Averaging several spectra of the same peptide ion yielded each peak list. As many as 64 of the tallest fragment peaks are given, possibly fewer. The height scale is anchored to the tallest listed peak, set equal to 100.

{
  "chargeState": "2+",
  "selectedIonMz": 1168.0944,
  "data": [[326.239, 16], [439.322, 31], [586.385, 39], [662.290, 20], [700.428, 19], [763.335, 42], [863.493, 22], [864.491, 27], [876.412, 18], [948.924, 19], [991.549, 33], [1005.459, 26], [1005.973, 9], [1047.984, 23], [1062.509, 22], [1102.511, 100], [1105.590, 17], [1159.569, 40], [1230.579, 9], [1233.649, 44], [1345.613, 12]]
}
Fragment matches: 326.239 (b3), 439.322 (b4), 586.385 (b5), 662.290 (y6), 700.428 (b6), 763.335 (y7), 863.493 (b7), 876.412 (y8), 948.924 (y16^2), 991.549 (b8), 1005.459 (y9), 1102.511 (y10), 1105.590 (b9), 1159.569 (prec-NH3^2), 1230.579 (y11), 1233.649 (b10)
Peptide: VIIIFNYQNQPELTDEAAEK
Chance of being right: 0.99
Mods: none
Molecular formula: C105H163N25O35
Bond coverage: 12 of 19
Residues whose order the peaks leave open: V1-I3, D15-K20

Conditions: The sample was prepared from Zea mays. Note that fragmentation was by CID.